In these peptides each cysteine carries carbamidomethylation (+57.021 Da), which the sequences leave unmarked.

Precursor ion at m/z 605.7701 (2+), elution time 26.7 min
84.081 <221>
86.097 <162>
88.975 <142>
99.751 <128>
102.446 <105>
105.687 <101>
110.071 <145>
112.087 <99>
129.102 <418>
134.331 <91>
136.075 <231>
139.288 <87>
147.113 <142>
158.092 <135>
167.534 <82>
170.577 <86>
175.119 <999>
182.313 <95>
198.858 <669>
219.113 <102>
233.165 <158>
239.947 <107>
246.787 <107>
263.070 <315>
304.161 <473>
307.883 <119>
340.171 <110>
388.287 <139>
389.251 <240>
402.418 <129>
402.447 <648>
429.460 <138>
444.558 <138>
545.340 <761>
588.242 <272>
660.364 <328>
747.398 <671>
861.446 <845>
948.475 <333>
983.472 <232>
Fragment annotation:
ion	m/z
immonium L/I	86.097
immonium R-NH3	112.087
y1-NH3	158.092
y1	175.119
b2	263.070
y3	389.251
y5	545.340
y6	660.364
y7	747.398
y8	861.446
y9	948.475
Plausible peptides: {"M[+15.9949]DSNSDGVLTR": "99%"}
PTMs: oxidation on M1
Chemical formula: C46H79N15O21S
Theoretical neutral mass: 1209.5296 Da
Mass error: -3.2 ppm
Bond coverage: 7 of 10
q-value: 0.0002
Organism: Schistosoma mansoni
Neutral mass: 1209.526 Da
Order not fixed by the main ion series: M1-D2, G7-V8, L9-T10

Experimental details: The sample derives from Schistosoma mansoni. Conditions of this sample: material: esophageal fragment of adult worm; time: adult, 45 days after mouse infection. The digest was prepared with trypsin. What were the spectra measured on? Q Exactive HF.